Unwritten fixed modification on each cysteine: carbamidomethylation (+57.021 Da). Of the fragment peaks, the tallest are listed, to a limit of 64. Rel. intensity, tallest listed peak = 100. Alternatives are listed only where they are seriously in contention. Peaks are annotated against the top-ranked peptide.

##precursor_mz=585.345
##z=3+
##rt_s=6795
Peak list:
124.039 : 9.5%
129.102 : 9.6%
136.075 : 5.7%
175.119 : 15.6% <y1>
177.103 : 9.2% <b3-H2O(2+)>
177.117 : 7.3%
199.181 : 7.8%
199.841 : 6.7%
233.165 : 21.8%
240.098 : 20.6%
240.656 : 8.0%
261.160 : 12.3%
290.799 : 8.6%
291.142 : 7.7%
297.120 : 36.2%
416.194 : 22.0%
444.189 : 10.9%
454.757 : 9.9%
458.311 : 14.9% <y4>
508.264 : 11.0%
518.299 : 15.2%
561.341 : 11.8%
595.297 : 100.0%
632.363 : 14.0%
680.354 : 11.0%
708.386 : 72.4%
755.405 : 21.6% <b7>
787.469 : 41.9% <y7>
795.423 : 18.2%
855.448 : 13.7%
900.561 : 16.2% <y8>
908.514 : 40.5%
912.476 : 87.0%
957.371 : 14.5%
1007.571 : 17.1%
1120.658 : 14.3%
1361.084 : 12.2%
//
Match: KQNVDGLVLDTLAVIR
How sure: highly likely, 90%
Close rivals: none
Mods: none
Bonds covered: 5 of 15
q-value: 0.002
Protein match: RING finger and SPRY domain-containing protein 1 (Rspry1, Q8BVR6)
Residues the ladder does not order: K1-L7, D10-L12, A13-I15

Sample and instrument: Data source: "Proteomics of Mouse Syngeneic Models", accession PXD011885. Material from Mus musculus was analysed. The sample: strain: MC38; tumor type: colorectal cancer; extract: membrane-enriched fraction. Enzyme: trypsin. Setup: Q Exactive, HCD.